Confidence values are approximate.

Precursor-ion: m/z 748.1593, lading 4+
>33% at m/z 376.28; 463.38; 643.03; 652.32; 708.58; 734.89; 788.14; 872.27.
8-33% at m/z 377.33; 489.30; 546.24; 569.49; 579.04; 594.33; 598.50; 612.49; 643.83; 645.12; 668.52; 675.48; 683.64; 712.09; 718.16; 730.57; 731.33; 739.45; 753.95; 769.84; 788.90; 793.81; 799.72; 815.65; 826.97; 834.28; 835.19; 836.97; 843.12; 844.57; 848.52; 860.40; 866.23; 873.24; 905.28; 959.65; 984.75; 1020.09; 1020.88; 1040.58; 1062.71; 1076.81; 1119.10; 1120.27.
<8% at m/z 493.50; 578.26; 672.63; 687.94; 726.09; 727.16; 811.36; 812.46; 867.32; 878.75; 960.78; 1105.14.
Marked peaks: 376.28 is y1 +K(tmt); 463.38 is y2 +S; 594.33 is y3 +M; 788.14 is y12^2+; 844.57 is y13^2+ +L; 959.65 is y15^2+ +TE; 683.64 is b4; 493.50 is b7^2+ +SQS; 708.58 is b11^2+; 984.75 is b16^2+; 1020.09 is b17^2+ +A; 1076.81 is b18^2+ +I; 377.33 is y1 M+1
Call: (tmt)-IQVISQSSTELNPIEVAIDEMSK(tmt)
Confidence: 90%
PTMs: a TMT 6/10/11-plex tag on the N-terminus and a TMT 6/10/11-plex tag on K23
Calculated mass: 2988.6095 Da
Cleavages seen: 11 of 22
Protein match: Dedicator of cytokinesis protein 10 (DOCK10, Q96BY6)
Residues: 2016-2038

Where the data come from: In terms of species, the sample is from Homo sapiens. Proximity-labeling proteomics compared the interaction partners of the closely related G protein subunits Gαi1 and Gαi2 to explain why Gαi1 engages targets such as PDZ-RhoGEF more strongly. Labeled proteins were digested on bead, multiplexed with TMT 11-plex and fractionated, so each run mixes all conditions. For digestion, trypsin was used. Fragmentation: CID; instrument: Orbitrap Fusion. Fragment tolerance: 0.5 m/z.